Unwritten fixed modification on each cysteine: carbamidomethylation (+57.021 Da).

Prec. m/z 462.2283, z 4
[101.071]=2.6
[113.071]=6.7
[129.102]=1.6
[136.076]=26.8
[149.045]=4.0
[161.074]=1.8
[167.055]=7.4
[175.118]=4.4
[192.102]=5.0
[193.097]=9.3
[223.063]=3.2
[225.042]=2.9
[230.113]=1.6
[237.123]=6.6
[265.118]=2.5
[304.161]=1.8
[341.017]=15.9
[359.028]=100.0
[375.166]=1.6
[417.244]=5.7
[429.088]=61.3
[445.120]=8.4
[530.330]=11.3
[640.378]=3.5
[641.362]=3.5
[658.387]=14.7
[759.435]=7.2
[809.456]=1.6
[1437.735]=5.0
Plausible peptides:
1) GYGMGDAAEGKNIAHQVK 60%
Measured neutral mass: 1844.884 Da
Explained peaks:
imm. Y	136.076
a2+	193.097
y14+	1437.735
imm. Q	101.071
y1-H2O+	129.102
y7+	809.456

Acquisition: The sample comes from Escherichia coli. Conditions of this sample: strain: chi1488 (minicell-producing); material: minicells (cell poles); extract: anti-GFP pull-down of MS2-GFP-bound RNA, on-bead tryptic digest. Proteolysis: trypsin. Mass spectrometer used: Q Exactive Plus. The peak lists were processed by MaxQuant, which moves fragments of known charge to their 1+ m/z.